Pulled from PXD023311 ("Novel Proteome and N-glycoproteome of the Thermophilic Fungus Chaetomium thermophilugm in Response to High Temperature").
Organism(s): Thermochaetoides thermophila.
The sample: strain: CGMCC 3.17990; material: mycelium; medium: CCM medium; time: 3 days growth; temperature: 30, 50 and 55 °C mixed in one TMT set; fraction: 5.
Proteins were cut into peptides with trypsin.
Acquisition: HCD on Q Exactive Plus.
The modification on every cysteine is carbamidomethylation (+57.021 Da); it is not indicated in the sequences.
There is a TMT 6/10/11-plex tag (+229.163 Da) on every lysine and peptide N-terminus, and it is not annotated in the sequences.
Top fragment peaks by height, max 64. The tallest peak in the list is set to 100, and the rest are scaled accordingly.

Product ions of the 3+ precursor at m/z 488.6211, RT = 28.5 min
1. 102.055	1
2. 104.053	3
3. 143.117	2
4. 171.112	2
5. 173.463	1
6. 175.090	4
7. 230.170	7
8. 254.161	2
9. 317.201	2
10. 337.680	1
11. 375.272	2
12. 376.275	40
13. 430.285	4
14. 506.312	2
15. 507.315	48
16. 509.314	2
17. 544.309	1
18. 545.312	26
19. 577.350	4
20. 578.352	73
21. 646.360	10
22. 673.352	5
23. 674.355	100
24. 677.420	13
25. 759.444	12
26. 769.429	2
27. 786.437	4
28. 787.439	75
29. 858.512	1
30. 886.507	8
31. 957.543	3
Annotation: immonium E 102.055, immonium M 104.053, int VA-28 143.117, int VA 171.112, cleaved tag 230.170, y2^2 254.161, b1 317.201, y1 376.275, b2 430.285, y2 507.315, b3 545.312, y3 578.352, a4 646.360, b4 674.355, y4 677.420, a5 759.444, b5-18 769.429, b5 787.439, a6 858.512, b6 886.507, b7 957.543
Rank 1: SLDELVAMK
Confidence in the match: 0.99
Elemental formula: C59[13C]8H116N12[15N]2O19S | Theoretical neutral mass: 1462.8471 Da | Precursor mass error: -3.8 ppm | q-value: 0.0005 | Protein match: YAG7-like dimerisation domain-containing protein (CTHT_0006480, G0RYF2) | Protein positions: 92-100 | Species: Chaetomium thermophilum | Residues whose order the peaks leave open: none